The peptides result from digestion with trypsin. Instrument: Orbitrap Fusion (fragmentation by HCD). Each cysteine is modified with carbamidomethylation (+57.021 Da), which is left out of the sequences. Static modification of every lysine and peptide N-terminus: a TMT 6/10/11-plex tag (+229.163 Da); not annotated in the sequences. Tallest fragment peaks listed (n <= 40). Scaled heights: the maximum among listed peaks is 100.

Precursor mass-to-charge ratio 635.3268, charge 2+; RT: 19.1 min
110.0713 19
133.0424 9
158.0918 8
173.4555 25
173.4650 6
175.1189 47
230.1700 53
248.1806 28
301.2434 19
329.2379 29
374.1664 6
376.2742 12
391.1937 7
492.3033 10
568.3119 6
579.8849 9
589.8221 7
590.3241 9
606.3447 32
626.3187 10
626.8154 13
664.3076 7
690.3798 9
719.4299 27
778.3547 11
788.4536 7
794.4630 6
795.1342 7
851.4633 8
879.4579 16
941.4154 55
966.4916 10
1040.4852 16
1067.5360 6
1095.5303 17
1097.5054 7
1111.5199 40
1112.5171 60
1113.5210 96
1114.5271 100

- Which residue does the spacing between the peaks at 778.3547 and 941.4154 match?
  A difference of 163.0607 is observed; it matches tyrosine (Y), residue mass 163.0633.

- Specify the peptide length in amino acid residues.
  Residue count: 8.

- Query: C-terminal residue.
  The residue is arginine (R).

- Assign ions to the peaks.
  175.1189 y1 +R | 391.1937 y3 +SE | 664.3076 y5 +LC | 778.3547 y6 +N | 941.4154 y7 +Y | 329.2379 b1 +V | 492.3033 b2 +Y | 606.3447 b3 +N | 719.4299 b4 +L | 879.4579 b5 +C | 966.4916 b6 +S | 1095.5303 b7 +E | 158.0918 y1-NH3 | 374.1664 y3-NH3 | 301.2434 a1 | 851.4633 a5 | 1067.5360 a7 | 626.3187 p-H2O²⁺ | 626.8154 p-NH3²⁺ | 133.0424 imm. C(cam) | 230.1700 intact tag

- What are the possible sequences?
  VYNLCSER
Reliability: very high
Other contenders: none close